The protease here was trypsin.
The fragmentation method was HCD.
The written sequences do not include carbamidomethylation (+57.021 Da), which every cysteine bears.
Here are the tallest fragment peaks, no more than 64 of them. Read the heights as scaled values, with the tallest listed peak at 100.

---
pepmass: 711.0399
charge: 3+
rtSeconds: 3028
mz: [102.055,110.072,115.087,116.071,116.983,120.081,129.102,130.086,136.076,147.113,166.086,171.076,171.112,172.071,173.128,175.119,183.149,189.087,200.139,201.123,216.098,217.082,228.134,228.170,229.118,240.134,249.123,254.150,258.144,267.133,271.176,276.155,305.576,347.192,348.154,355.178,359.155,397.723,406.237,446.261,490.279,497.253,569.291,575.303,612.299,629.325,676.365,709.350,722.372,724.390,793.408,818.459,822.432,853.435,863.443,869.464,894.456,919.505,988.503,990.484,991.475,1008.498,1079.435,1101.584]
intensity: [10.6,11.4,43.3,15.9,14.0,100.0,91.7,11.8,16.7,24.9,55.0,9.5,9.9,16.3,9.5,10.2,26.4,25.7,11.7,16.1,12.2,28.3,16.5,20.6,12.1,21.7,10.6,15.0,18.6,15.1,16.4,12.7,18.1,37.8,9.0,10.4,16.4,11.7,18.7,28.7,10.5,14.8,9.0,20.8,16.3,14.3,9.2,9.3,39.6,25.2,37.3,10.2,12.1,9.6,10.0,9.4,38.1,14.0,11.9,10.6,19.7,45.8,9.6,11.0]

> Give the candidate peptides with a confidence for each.
LR(+0.98)KDDPIGNLNTAFEVAEK (confidence 90%)

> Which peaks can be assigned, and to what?
E immonium 102.06; F immonium 120.08; y1-H2O 129.10; y1-NH3 130.09; y1 147.11; internal IG 171.11; internal GN 172.07; b3++ 200.14; internal EV-CO 201.12; internal NT 216.10; internal NL 228.13; internal EV 229.12; b2-NH3 254.15; y2-H2O 258.14; b2 271.18; y2 276.16; y3 347.19; internal AFE 348.15; b6-NH3++ 355.18; internal KDD 359.16; y4 446.26; b9-NH3++ 497.25; y5 575.30; b5-NH3 612.30; b5 629.33; b6-NH3 709.35; y6 722.37; y7 793.41; b7-NH3 822.43; y8 894.46; y9-H2O 990.48; y9-NH3 991.48; y9 1008.50

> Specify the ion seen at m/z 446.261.
The peak at m/z 446.261 is y4: the last 4 residues (VAEK), charge 1+.

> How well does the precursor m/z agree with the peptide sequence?
We calculate m/z 711.0392, so the error is +1.0 ppm.

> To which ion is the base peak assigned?
The identity of the m/z 120.081 peak is F immonium: the immonium ion of phenylalanine.